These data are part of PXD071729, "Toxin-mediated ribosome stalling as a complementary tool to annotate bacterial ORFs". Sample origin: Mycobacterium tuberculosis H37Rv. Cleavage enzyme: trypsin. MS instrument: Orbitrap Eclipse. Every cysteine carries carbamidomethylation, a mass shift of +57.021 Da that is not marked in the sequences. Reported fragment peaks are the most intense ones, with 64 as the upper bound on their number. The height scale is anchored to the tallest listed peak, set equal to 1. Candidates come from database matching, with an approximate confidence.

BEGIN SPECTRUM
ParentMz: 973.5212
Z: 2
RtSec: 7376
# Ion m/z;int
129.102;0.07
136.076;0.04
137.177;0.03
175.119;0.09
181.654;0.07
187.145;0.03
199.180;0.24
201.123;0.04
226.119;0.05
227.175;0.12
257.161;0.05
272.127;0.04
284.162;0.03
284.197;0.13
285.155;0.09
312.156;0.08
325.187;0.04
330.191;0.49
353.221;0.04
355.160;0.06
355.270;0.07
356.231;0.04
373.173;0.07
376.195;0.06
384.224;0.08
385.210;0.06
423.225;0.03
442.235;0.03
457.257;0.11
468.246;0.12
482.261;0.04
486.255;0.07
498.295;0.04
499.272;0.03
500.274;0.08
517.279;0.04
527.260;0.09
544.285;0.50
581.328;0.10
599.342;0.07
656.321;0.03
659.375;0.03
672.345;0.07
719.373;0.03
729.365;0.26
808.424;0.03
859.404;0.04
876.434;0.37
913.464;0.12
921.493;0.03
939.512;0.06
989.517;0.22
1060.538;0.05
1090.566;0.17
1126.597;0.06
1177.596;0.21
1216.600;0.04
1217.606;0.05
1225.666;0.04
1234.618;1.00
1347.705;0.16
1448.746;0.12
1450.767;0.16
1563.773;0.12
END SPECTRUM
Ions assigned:
175.119: y1+
376.195: y3+
544.285: y5+
672.345: y6+
729.365: y7+
876.434: y8+
989.517: y9+
1090.566: y10+
1177.596: y11+
1234.618: y12+
1347.705: y13+
1448.746: y14+
1563.773: y15+
227.175: b2+
284.197: b3+
498.295: b5+
599.342: b6+
527.260: y5-NH3+
859.404: y8-NH3+
486.255: y9-H2O++
1216.600: y12-H2O+
581.328: b6-H2O+
939.512: b10-H2O+
199.180: a2+
226.119: int QP
373.173: int GVDT
385.210: int IGVD
1217.606: y12-H2O+ isotope
Peptide call: LIGVDTIGSTIFGQPASNR, probability 99%
Elemental formula: C85H140N24O28
Precursor error: +0.5 ppm
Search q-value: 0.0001
Organism: Mycobacterium tuberculosis
Measured neutral mass: 1945.028 Da
Residues whose order the peaks leave open: P15-A16, S17-N18
Likely co-fragmented peptide: AGGVVIPQVFFTNSGQVVK (2+, m/z 974.04): b4+ 285.155, b5+ 384.224, y10+ 1126.597, y11+ 1225.666, y13+ 1450.767